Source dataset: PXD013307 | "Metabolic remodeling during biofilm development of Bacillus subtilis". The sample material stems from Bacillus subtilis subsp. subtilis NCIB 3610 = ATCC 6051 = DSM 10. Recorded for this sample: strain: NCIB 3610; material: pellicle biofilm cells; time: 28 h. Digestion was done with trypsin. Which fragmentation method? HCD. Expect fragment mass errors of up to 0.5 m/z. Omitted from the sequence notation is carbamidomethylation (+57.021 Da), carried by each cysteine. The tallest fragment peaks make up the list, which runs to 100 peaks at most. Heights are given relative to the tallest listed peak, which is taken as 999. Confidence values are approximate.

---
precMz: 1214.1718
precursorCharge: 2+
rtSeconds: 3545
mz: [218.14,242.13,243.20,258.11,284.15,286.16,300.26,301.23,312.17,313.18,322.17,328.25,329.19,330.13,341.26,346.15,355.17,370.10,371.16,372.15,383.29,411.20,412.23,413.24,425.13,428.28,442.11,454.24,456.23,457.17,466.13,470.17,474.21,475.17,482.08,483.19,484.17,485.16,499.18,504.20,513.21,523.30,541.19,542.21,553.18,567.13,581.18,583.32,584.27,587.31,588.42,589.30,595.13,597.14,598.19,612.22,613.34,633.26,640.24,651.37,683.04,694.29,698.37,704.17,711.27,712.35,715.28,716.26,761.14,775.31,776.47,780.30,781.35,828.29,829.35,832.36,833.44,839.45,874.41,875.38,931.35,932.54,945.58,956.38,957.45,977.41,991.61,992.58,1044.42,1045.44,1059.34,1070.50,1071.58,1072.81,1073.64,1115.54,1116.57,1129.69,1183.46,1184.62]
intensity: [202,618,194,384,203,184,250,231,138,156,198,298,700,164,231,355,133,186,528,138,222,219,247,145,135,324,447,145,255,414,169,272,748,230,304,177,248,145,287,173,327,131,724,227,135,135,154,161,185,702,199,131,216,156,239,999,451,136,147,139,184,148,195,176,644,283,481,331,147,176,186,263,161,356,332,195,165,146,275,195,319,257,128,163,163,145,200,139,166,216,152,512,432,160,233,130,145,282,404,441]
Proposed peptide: AVIQEAVYGLAELNQLQIQQAK
Match probability: 99%
Next best: nothing close
Error: +5.0 ppm | Bond coverage: 18 of 21 | Observed mass: 2426.329 Da | Order not shown by the fragments: A1-I3, A21-K22
Assigned peaks:
ion	m/z
y(2)	218.14
y(3)	346.15
y(4)	474.21
y(5)	587.31
y(6)	715.28
y(7)	828.29
y(8)	956.38
y(9)	1070.50
y(10)	1183.46
b(3)	284.15
b(4)	412.23
b(5)	541.19
b(6)	612.22
b(7)	711.27
b(8)	874.41
b(9)	931.35
b(10)	1044.42
b(11)	1115.54
b(6)-NH3	595.13
b(7)-NH3	694.29
a(5)	513.21
a(6)	584.27
y(4) M+1	475.17
b(5) M+1	542.21
y(5) M+1	588.42
b(6) M+1	613.34
b(7) M+1	712.35
b(8) M+1	875.38
y(9) M+1	1071.58